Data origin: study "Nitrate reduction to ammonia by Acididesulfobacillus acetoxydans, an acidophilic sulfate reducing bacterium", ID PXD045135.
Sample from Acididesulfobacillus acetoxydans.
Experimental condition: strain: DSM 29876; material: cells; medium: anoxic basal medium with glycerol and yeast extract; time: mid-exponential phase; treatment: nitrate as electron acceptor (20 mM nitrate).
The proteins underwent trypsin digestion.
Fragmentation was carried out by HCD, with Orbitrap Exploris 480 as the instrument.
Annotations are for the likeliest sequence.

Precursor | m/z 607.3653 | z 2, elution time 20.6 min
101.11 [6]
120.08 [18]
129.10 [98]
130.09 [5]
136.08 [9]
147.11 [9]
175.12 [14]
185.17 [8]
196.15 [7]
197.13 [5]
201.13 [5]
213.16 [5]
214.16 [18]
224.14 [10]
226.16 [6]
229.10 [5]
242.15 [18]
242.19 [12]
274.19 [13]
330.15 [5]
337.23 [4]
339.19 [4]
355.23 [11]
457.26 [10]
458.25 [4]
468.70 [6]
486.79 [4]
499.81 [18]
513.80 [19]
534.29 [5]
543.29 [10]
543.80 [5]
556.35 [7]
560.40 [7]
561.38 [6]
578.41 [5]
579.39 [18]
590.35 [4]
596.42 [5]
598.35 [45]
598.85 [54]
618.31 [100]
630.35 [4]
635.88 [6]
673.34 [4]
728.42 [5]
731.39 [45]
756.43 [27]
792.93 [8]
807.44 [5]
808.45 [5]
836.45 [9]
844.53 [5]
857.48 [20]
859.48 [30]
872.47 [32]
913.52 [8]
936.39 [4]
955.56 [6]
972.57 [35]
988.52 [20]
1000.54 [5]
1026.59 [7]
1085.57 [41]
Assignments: y1 +R at 175.12, y6 at 618.31, y7 +L at 731.39, y8 +K at 859.48, y9 +L at 972.57, y9++ at 486.79, b2 +QL at 242.15, b3 +L at 355.23, b5 +KL at 596.42, y9-NH3 at 955.56, b2-H2O at 224.14, b3-H2O at 337.23, b5-H2O at 578.41, b5-NH3 at 579.39, a2 at 214.16, precursor-H2O++ at 598.35, precursor-NH3++ at 598.85, LK internal at 242.19, imm(K) at 101.11
Best hit: QLLKLPGGTMR [0.99]
PTMs: none; Calculated monoisotopic mass: 1212.7013 Da; Precursor mass error: +12.2 ppm; Taxon: Acididesulfobacillus acetoxydans; Order taken from the database: Q1-L2, P6-M10
Further peaks fit a co-eluting peptide: KPMTPEELLR [z=2] - b2 at 226.16, b4 at 458.25, y6 at 756.43, y7 at 857.48, y8 at 988.52, y9 at 1085.57